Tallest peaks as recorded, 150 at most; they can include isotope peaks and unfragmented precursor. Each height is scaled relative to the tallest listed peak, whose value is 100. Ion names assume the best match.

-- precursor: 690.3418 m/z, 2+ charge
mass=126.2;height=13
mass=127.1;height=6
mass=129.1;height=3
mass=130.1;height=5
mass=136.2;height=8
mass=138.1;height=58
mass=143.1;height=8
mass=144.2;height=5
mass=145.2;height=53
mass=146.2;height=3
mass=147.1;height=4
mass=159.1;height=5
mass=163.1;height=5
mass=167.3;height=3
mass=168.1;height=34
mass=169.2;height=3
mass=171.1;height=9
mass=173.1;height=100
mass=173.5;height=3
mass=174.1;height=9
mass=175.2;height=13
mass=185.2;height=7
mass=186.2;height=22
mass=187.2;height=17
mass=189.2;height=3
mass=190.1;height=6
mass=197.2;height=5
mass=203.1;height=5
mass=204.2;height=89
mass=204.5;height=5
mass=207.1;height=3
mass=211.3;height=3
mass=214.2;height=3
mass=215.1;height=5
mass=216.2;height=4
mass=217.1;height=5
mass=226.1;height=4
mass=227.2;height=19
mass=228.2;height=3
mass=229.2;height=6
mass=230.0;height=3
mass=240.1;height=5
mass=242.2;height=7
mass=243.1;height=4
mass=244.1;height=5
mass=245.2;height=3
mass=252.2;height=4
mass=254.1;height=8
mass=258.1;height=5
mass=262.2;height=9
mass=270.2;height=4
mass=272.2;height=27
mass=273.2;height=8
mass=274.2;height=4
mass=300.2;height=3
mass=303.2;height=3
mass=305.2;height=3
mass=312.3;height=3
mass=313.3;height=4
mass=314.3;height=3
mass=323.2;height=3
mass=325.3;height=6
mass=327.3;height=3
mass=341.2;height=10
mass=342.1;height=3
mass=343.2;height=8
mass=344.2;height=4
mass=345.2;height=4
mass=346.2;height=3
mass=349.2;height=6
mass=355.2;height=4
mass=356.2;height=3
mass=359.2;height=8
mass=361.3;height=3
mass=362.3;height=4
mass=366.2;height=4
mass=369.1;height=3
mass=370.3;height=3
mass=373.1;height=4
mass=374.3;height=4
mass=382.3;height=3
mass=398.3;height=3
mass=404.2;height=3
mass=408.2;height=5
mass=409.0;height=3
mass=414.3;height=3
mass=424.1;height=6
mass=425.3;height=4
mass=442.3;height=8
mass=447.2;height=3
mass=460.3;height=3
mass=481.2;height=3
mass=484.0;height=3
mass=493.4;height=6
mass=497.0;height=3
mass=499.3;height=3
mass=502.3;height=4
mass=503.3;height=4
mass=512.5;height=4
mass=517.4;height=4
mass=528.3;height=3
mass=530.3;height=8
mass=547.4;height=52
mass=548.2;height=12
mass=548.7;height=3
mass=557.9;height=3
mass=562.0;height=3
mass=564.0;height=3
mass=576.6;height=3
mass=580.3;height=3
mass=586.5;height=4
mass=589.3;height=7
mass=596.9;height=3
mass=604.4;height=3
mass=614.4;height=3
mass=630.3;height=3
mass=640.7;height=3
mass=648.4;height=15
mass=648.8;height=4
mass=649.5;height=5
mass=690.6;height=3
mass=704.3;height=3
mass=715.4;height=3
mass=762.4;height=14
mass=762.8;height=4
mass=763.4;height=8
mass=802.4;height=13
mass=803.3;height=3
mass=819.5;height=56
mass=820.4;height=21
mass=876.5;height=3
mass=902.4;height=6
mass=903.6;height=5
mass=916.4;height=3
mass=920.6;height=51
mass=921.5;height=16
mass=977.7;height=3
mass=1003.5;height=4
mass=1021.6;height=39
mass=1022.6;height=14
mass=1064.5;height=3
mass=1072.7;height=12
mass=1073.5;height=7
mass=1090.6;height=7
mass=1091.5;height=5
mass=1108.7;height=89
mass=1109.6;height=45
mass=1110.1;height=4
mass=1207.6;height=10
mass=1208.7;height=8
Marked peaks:
- 175.2: y1
- 262.2: y2
- 349.2: y3
- 547.4: y5
- 648.4: y6
- 762.4: y7
- 819.5: y8
- 920.6: y9
- 1021.6: y10
- 1108.7: y11
- 1207.6: y12
- 173.1: b2
- 272.2: b3
- 359.2: b4
- 460.3: b5
- 802.4: y8-NH3
- 254.1: b3-H2O
- 341.2: b4-H2O
- 442.3: b5-H2O
- 145.2: a2
- 548.2: y5 iso1
- 803.3: y8-NH3 iso1
- 820.4: y8 iso1
- 921.5: y9 iso1
- 1022.6: y10 iso1
- 1109.6: y11 iso1
- 1208.7: y12 iso1
Peptide call: TAVSTTGNTPTSSR
ID confidence: 99%
Mods: none | Chemical formula: C54H94N18O24 | Calculated monoisotopic mass: 1378.6688 Da | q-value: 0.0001 | Protein match: Microtubule-actin cross-linking factor 1 isoform X1 (LOC408779, A0A7M7MKD6) | Location: 8063-8076 | Observed mass: 1378.669 Da

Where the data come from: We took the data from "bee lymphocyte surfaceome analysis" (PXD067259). The biological source of the sample is Apis mellifera. Conditions of this sample: material: hemocytes; extract: cell-surface tryptic shaving peptides. The protein sample was treated with trypsin for digestion. Fragmentation was carried out by HCD, with Orbitrap Exploris 240 as the instrument. Expect fragment mass errors of up to 0.5 m/z.